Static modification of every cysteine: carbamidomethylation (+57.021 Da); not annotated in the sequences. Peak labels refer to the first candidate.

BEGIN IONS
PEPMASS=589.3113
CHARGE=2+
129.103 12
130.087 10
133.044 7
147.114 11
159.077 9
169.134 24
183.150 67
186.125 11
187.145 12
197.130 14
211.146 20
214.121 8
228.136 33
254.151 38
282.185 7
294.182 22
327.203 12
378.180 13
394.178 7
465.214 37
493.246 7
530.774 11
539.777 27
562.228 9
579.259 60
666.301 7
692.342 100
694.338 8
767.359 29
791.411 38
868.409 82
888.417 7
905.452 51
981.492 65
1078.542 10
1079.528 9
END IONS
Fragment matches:
147.114	y1 +K
294.182	y2 +F
767.359	y6
868.409	y7 +T
981.492	y8 +L
1078.542	y9 +P
539.777	y9++
197.130	b2 +VP
129.103	y1-H2O
130.087	y1-NH3
530.774	y9-H2O++
169.134	a2
Ranking: {"VPLTTNEEFK": 0.99}
PTMs: none
Precursor error: +4.6 ppm
Matched intensity: 35%
Backbone bonds with an ion: 6 of 9
Stretches of unproven order: T5-E8

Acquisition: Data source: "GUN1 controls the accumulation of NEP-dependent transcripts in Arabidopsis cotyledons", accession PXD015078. This one is from Arabidopsis thaliana. Conditions of this sample: strain: Col-0; genotype: wild type; material: seedlings (cotyledons); treatment: lincomycin; time: 6 days after sowing; extract: soluble protein fraction. enzyme=trypsin. Acquisition instrument: Q Exactive.